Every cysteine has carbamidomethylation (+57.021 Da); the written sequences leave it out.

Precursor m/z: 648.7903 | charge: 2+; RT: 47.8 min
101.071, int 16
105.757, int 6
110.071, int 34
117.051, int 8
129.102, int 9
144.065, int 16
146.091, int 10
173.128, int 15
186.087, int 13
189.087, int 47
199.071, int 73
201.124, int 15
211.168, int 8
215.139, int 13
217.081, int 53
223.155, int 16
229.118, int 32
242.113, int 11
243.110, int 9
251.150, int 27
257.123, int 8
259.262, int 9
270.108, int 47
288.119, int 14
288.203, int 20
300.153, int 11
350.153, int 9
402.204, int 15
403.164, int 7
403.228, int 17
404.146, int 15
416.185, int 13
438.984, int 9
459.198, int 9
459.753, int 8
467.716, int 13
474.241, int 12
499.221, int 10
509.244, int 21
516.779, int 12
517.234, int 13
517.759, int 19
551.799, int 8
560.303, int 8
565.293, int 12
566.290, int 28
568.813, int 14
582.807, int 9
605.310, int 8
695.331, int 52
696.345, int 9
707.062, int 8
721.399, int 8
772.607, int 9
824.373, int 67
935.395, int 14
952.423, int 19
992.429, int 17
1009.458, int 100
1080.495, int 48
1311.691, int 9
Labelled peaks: 288.203 y2, 403.228 y3, 566.290 y4, 695.331 y5, 824.373 y6, 952.423 y7, 1009.458 y8, 1080.495 y9, 217.081 b2, 288.119 b3, 935.395 y7-NH3, 467.716 y7-H2O^2, 992.429 y8-NH3, 199.071 b2-H2O, 270.108 b3-H2O, 189.087 a2, 186.087 GQ internal, 257.123 AGQ internal, 101.071 immonium Q
Candidate: DTAGQEEYDRL - confident, 99%
Molecular formula: C53H81N15O23
Share of listed intensity explained: 56%
Bond coverage: 8 of 10
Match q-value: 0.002
Taxon: Homo sapiens

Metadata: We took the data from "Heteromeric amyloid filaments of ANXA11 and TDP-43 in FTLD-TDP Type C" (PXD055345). Derived from Homo sapiens. Sample conditions: material: prefrontal cortex, sarkosyl-insoluble filament extract; clinical group: FTLD-TDP type C; extract: sarkosyl-insoluble, chymotrypsin digest; fraction: 5. Digestion of the proteins employed chymotrypsin. Run on Q Exactive Plus, fragmented with HCD.